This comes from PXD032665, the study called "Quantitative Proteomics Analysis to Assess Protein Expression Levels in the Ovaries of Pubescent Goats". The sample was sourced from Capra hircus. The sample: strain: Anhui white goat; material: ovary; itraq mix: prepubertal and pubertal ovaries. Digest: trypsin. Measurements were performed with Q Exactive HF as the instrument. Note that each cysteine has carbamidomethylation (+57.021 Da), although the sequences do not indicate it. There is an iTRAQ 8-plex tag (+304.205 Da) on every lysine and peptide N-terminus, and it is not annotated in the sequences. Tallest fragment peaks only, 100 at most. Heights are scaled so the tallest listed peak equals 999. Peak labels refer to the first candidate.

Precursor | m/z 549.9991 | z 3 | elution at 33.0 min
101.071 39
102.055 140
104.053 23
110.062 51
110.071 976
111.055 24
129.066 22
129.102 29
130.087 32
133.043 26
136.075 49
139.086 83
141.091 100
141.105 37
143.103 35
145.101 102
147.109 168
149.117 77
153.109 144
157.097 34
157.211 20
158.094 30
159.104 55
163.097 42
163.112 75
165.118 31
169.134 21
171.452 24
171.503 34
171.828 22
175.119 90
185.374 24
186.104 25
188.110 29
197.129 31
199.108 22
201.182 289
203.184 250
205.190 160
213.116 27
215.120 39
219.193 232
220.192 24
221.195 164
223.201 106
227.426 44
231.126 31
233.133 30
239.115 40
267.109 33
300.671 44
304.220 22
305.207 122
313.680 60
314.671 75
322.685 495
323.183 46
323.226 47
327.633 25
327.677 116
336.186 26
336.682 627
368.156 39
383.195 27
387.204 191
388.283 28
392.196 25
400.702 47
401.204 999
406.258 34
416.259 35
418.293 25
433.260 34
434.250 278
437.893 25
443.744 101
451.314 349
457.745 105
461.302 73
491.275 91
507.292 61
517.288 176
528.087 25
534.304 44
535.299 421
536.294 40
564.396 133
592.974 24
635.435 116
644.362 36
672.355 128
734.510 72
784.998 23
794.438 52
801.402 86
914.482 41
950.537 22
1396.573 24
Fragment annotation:
mz,ion
102.055,immonium E
110.071,immonium H
267.109,internal-HE
327.677,b3-H2O++
336.682,b3++
368.156,internal-THE
392.196,b4-H2O++
401.204,b4++
406.258,a1+
434.250,b1+
451.314,y1+
457.745,b5++
517.288,b2-H2O+
535.299,b2+
564.396,y2+
635.435,y3+
644.362,a3+
672.355,b3+
734.510,y4+
801.402,b4+
914.482,b5+
Leading candidate: ETHEIVALK (prob. 95%)
PTMs: only the fixed ones
Monoisotopic mass: 1646.9817 Da
Precursor mass error: -3.8 ppm
Backbone bonds with an ion: 8 of 8
Neutral mass: 1646.975 Da